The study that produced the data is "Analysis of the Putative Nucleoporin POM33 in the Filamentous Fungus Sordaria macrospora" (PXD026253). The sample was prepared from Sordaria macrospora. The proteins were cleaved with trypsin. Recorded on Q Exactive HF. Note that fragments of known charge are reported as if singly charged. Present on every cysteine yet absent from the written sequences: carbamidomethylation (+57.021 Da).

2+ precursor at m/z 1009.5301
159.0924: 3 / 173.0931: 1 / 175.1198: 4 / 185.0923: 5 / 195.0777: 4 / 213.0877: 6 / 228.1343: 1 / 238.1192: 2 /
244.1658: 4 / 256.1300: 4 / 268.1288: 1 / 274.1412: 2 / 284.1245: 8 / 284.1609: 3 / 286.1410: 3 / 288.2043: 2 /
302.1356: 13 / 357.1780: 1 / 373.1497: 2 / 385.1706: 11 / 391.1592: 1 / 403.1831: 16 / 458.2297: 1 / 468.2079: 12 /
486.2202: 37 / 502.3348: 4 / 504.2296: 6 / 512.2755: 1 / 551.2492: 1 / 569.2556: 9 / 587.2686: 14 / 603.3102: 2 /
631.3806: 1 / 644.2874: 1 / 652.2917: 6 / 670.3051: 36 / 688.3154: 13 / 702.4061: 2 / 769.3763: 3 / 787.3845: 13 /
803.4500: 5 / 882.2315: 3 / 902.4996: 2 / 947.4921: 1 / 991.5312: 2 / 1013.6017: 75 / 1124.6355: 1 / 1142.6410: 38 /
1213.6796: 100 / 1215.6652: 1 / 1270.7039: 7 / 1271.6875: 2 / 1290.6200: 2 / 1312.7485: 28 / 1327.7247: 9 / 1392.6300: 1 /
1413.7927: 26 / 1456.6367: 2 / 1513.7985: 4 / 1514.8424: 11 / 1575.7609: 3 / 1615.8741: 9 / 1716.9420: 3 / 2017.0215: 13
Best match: (+42.01)-STATTTTVAEPITAETILR
Confidence: 0.90
Modifications: acetylation on the N-terminus | Chemical formula: C86H148N22O33 | Precursor error: -6.1 ppm | Intensity explained: 73% | Bonds covered: 13 of 18 | Protein match: isopentenyl-diphosphate Delta-isomerase (SMACR_04800, A0A8S9A3L4) | Location: 2-20 | Measured neutral mass: 2017.046 Da
What each peak is: {"173.0931": "int TA", "175.1198": "y1", "213.0877": "b2-H2O", "274.1412": "a3", "284.1245": "b3-H2O", "288.2043": "y2", "302.1356": "b3", "385.1706": "b4-H2O", "403.1831": "b4", "486.2202": "b5-H2O", "502.3348": "y4", "504.2296": "b5", "512.2755": "int PITAE", "587.2686": "b6-H2O", "631.3806": "y5", "688.3154": "b7-H2O", "702.4061": "y6", "787.3845": "b8-H2O", "1013.6017": "y9", "1124.6355": "y10-H2O", "1142.6410": "y10", "1213.6796": "y11", "1312.7485": "y12", "1413.7927": "y13", "1514.8424": "y14", "1615.8741": "y15", "1716.9420": "y16"}